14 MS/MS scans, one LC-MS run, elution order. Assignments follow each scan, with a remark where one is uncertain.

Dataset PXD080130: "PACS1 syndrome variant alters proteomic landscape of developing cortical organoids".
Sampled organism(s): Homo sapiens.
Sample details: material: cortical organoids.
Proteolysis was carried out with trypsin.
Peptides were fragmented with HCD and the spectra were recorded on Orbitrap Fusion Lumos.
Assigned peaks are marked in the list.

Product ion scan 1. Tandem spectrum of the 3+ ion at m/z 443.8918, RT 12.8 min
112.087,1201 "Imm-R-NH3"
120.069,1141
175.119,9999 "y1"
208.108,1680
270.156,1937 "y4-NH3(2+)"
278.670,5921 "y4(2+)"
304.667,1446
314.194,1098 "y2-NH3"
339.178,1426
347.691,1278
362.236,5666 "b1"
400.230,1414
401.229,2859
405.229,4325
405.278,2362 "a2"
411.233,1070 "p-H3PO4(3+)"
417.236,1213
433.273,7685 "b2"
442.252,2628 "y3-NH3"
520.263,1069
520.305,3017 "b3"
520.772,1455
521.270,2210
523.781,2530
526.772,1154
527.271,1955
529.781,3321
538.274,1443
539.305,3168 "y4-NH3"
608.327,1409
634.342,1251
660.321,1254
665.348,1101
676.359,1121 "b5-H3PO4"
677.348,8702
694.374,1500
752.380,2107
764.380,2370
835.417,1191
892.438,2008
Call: [TMTpro]-GASSS[Phospho]PQRR
Estimated probability: 0.85
Runners-up: [TMTpro]-GASS[Phospho]SPQRR, probability 0.15
Positional isomers that this scan does not fully resolve.
Elemental formula: C44[13C]7H90N17[15N]2O20P; Calculated monoisotopic mass: 1328.6523 Da; Precursor error: +1.0 ppm; Bond coverage: 5 of 8; Observed mass: 1328.654 Da

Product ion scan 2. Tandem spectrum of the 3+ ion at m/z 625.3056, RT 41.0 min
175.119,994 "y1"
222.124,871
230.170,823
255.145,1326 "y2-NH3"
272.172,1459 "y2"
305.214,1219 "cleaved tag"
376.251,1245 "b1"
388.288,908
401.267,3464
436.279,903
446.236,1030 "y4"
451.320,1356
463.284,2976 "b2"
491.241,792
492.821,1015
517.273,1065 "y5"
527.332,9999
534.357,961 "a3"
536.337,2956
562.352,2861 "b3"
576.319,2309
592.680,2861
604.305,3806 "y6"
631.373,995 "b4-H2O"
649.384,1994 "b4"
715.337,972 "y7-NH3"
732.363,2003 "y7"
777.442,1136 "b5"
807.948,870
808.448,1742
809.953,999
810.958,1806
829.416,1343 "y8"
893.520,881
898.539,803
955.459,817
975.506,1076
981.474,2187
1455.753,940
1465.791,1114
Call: [TMTpro]-ASVSQTS[Phospho]PQSASSPR
Estimated probability: 0.85
Runners-up: [TMTpro]-ASVSQT[Phospho]SPQSASSPR, probability 0.15
Positional isomers that this scan does not fully resolve.
Elemental formula: C67[13C]7H126N21[15N]2O31P; Calculated monoisotopic mass: 1872.8903 Da; Precursor error: +2.5 ppm; Bond coverage: 12 of 14; Observed mass: 1872.895 Da

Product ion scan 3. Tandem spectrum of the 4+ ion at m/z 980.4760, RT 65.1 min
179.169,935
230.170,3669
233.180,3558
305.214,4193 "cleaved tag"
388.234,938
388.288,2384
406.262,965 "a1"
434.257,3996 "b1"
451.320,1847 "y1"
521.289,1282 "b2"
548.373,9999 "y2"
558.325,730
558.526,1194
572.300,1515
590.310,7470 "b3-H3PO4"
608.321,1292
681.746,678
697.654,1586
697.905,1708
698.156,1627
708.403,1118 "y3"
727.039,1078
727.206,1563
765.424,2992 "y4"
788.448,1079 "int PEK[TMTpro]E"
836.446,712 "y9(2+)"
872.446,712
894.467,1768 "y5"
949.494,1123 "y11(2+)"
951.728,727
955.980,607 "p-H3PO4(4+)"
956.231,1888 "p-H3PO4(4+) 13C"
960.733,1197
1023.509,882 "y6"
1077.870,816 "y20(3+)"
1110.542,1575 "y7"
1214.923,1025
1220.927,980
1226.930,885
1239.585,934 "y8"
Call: [TMTpro]-ESS[Phospho]PEK[TMTpro]EAEEGC[Carbamidomethyl]PEK[TMTpro]ESEEGC[Carbamidomethyl]PK[TMTpro]
Estimated probability: 0.98
Elemental formula: C136[13C]28H265N32[15N]8O62PS2; Calculated monoisotopic mass: 3917.8694 Da; Precursor error: +1.4 ppm; Bond coverage: 13 of 22; Observed mass: 3917.875 Da

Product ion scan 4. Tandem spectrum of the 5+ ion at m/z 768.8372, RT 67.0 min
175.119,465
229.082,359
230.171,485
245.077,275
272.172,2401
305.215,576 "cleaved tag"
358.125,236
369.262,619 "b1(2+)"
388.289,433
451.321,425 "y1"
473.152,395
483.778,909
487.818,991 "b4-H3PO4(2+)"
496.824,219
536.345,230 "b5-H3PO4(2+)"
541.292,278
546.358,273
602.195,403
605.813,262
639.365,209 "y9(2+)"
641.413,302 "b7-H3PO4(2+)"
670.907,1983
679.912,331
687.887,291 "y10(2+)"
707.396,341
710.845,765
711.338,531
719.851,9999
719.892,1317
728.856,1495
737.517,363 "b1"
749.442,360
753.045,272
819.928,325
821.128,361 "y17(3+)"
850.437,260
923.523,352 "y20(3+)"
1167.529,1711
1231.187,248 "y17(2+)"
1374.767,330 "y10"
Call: [TMTpro]-K[TMTpro]PAS[Phospho]PPLPATQQEK[TMTpro]PSQTPEAGRK[TMTpro]
Estimated probability: 0.90
Elemental formula: C142[13C]28H284N37[15N]8O51P; Calculated monoisotopic mass: 3839.1453 Da; Precursor error: +1.1 ppm; Bond coverage: 6 of 23; Observed mass: 3839.150 Da

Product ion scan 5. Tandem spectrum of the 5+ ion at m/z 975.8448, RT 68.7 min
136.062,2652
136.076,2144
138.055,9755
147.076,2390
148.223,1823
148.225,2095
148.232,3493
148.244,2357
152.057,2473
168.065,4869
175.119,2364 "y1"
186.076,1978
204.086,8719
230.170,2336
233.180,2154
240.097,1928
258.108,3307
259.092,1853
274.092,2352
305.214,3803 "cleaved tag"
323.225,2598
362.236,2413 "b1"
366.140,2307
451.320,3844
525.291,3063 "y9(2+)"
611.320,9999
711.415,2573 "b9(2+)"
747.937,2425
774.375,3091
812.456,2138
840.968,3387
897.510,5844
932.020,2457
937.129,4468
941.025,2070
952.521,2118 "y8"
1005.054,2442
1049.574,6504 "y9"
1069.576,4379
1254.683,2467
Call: [TMTpro]-GSGEK[TMTpro]PVSAPGDDTES[Phospho]LHS[Phospho]QGEEEFDM[Oxidation]PQPPHGHVLHR
Estimated probability: 0.15
Runners-up: [TMTpro]-GSGEK[TMTpro]PVSAPGDDT[Phospho]ESLHS[Phospho]QGEEEFDM[Oxidation]PQPPHGHVLHR, probability 0.10; [TMTpro]-GSGEK[TMTpro]PVSAPGDDT[Phospho]ES[Phospho]LHSQGEEEFDM[Oxidation]PQPPHGHVLHR, probability 0.10; [TMTpro]-GS[Phospho]GEK[TMTpro]PVS[Phospho]APGDDTESLHSQGEEEFDM[Oxidation]PQPPHGHVLHR, probability 0.05
Positional isomers that this scan does not fully resolve.
Observed mass: 4874.188 Da

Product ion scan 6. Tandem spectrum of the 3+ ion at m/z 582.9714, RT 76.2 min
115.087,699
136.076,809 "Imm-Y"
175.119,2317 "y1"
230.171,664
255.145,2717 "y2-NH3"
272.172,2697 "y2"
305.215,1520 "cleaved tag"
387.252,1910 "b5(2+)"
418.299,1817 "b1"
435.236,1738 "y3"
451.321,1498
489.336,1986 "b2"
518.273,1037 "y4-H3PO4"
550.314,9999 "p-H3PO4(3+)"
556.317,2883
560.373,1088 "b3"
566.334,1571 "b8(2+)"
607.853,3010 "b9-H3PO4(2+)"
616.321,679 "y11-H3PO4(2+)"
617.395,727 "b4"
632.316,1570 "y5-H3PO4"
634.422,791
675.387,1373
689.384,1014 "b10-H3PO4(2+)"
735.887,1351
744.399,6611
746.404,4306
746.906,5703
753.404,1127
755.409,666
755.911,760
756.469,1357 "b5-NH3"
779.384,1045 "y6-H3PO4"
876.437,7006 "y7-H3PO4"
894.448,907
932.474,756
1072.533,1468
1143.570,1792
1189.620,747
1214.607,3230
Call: [TMTpro]-LAAGRPFNT[Phospho]YPR
Estimated probability: 0.99
Elemental formula: C70[13C]7H121N20[15N]2O22P; Calculated monoisotopic mass: 1745.8939 Da; Precursor error: -0.9 ppm; Bond coverage: 9 of 11; Observed mass: 1745.892 Da

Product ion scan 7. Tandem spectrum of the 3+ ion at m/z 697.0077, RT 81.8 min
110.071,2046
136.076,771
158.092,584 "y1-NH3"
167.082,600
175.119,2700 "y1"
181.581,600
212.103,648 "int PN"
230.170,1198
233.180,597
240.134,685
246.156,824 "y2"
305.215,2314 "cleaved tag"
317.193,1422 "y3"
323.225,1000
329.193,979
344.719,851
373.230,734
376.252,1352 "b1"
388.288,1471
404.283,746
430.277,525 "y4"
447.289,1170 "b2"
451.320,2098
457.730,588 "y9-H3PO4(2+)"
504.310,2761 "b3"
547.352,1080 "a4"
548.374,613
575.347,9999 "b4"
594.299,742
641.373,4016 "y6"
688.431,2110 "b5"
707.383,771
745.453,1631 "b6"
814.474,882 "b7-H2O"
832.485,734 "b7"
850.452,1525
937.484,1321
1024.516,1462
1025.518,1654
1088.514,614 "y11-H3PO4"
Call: [TMTpro]-AAGALGSASSGS[Phospho]M[Oxidation]PNLAAR
Estimated probability: 0.60
Runners-up: [TMTpro]-AAGALGSASS[Phospho]GSM[Oxidation]PNLAAR, probability 0.20; [TMTpro]-AAGALGSAS[Phospho]SGSM[Oxidation]PNLAAR, probability 0.15
Positional isomers that this scan does not fully resolve.
Observed mass: 2088.001 Da

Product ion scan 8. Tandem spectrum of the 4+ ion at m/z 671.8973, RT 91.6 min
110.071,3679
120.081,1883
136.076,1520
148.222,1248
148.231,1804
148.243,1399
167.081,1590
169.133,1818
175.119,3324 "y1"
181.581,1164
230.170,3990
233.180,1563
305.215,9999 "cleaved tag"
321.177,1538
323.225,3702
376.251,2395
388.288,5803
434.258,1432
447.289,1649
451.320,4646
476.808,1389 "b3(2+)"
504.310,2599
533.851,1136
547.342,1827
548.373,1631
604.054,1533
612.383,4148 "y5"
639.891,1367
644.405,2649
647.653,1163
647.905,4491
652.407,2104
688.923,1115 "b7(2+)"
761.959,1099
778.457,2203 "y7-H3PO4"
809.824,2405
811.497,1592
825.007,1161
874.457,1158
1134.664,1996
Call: [TMTpro]-SQK[TMTpro]LPDVK[TMTpro]PS[Phospho]PINLR
Estimated probability: 0.90
Elemental formula: C99[13C]21H206N25[15N]6O34P; Calculated monoisotopic mass: 2683.5608 Da; Precursor error: -0.3 ppm; Bond coverage: 4 of 14; Observed mass: 2683.560 Da

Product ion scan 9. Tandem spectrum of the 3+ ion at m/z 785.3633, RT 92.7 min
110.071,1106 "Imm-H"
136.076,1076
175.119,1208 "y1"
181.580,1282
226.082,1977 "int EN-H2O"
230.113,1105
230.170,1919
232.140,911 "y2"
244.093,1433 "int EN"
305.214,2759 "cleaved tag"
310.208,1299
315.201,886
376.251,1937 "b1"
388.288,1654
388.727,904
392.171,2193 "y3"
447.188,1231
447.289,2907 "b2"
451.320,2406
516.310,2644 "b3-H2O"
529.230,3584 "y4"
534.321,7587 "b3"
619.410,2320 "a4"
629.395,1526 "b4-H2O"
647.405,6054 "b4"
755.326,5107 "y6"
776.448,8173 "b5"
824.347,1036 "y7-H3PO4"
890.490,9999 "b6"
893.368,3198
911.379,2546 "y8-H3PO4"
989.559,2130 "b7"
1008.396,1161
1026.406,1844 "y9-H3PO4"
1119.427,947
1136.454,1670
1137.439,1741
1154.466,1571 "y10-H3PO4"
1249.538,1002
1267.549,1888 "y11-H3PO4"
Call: [TMTpro]-AASIENVLQDSS[Phospho]PEHC[Carbamidomethyl]GR
Estimated probability: 0.95
Elemental formula: C87[13C]7H154N27[15N]2O37PS; Calculated monoisotopic mass: 2353.0694 Da; Precursor error: -0.6 ppm; Bond coverage: 12 of 17; Observed mass: 2353.068 Da

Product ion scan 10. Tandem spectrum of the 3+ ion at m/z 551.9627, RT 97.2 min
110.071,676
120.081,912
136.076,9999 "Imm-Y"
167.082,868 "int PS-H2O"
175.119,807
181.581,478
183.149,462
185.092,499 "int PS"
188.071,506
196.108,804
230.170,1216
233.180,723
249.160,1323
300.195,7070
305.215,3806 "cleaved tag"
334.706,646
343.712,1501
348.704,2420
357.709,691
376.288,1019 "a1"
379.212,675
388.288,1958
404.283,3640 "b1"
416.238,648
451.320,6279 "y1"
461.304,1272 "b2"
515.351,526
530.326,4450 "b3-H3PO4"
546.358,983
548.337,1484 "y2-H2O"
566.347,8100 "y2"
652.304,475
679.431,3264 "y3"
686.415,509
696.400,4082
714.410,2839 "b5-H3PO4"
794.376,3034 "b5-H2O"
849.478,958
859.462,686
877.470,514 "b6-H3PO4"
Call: [TMTpro]-VGS[Phospho]PSYLDK[TMTpro]
Estimated probability: 0.95
Elemental formula: C59[13C]14H119N12[15N]4O24P; Calculated monoisotopic mass: 1652.8672 Da; Precursor error: -0.6 ppm; Bond coverage: 5 of 8; Observed mass: 1652.866 Da

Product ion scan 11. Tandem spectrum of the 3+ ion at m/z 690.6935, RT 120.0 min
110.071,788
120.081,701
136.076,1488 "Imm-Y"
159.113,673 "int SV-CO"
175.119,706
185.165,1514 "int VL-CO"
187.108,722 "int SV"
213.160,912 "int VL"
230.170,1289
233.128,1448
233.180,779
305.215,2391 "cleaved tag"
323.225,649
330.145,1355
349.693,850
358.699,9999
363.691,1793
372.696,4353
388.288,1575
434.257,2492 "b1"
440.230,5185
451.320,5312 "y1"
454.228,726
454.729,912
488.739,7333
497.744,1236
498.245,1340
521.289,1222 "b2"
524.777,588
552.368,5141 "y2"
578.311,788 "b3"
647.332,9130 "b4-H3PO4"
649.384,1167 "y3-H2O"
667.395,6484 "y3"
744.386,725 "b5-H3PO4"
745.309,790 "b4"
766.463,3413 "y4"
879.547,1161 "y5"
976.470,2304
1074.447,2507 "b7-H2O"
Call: [TMTpro]-ESGS[Phospho]PYSVLVDTK[TMTpro]
Estimated probability: 0.99
Elemental formula: C76[13C]14H147N16[15N]4O32P; Calculated monoisotopic mass: 2069.0579 Da; Precursor error: +0.4 ppm; Bond coverage: 9 of 12; Observed mass: 2069.059 Da

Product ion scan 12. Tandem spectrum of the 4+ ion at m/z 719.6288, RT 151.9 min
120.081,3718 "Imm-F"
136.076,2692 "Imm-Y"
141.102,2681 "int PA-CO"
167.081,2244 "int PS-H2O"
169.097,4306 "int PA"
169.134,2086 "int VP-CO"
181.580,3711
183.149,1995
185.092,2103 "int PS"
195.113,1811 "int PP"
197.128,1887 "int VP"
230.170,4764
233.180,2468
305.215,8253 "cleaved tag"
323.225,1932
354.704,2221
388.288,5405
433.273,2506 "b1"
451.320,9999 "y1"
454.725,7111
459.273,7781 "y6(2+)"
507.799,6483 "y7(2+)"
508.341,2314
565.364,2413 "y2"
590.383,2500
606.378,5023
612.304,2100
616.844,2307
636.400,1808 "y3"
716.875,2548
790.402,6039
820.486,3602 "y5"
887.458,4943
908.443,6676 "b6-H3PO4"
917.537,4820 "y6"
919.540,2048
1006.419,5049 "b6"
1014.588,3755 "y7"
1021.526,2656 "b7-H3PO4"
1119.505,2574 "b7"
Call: [TMTpro]-QAS[Phospho]YGDLIGASVPAFPPPSANK[TMTpro]
Estimated probability: 0.90
Elemental formula: C115[13C]14H202N27[15N]4O40P; Calculated monoisotopic mass: 2874.4814 Da; Precursor error: +1.6 ppm; Bond coverage: 9 of 21; Observed mass: 2874.486 Da

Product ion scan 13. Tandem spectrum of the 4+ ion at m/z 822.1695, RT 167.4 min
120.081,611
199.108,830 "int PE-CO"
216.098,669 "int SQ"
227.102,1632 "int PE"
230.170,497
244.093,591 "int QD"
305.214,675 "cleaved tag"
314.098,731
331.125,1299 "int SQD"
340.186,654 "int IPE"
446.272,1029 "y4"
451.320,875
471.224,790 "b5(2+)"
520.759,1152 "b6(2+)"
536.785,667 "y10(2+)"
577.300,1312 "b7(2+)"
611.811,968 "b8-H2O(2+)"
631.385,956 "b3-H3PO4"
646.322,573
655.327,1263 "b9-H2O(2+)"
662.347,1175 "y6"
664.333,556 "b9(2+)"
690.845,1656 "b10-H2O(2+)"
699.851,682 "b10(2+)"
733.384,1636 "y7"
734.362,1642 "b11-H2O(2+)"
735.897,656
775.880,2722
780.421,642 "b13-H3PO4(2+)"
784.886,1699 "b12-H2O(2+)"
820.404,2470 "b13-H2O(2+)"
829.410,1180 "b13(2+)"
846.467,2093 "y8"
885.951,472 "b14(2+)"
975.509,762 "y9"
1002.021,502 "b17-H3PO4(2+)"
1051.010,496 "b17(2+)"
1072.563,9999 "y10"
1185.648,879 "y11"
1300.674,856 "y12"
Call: [TMTpro]-TRS[Phospho]PDVISSASTALSQDIPEIASEALSR
Estimated probability: 0.85
Runners-up: [TMTpro]-T[Phospho]RSPDVISSASTALSQDIPEIASEALSR, probability 0.15
Positional isomers that this scan does not fully resolve.
Elemental formula: C129[13C]7H231N36[15N]2O53P; Calculated monoisotopic mass: 3284.6462 Da; Precursor error: +0.8 ppm; Bond coverage: 15 of 27; Observed mass: 3284.649 Da

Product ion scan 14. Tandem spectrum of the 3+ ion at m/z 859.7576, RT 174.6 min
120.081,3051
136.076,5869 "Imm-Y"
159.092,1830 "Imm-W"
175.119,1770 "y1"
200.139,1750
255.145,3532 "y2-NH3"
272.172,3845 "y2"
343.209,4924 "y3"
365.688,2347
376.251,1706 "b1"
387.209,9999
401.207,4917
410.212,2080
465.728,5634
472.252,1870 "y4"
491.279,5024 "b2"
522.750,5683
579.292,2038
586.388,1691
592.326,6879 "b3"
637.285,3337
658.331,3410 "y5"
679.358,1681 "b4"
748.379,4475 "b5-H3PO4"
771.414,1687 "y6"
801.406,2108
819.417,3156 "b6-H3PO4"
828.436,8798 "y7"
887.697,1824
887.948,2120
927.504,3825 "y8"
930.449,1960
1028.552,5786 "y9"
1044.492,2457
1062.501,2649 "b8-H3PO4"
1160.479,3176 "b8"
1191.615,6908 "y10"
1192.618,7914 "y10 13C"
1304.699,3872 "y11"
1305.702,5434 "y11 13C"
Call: [TMTpro]-ADTSS[Phospho]AENILYTVGLWEAPR
Estimated probability: 0.95
Runners-up: [TMTpro]-ADTS[Phospho]SAENILYTVGLWEAPR, probability 0.05
Positional isomers that this scan does not fully resolve.
Elemental formula: C105[13C]7H175N26[15N]2O39P; Calculated monoisotopic mass: 2576.2484 Da; Precursor error: +1.0 ppm; Bond coverage: 16 of 19; Observed mass: 2576.251 Da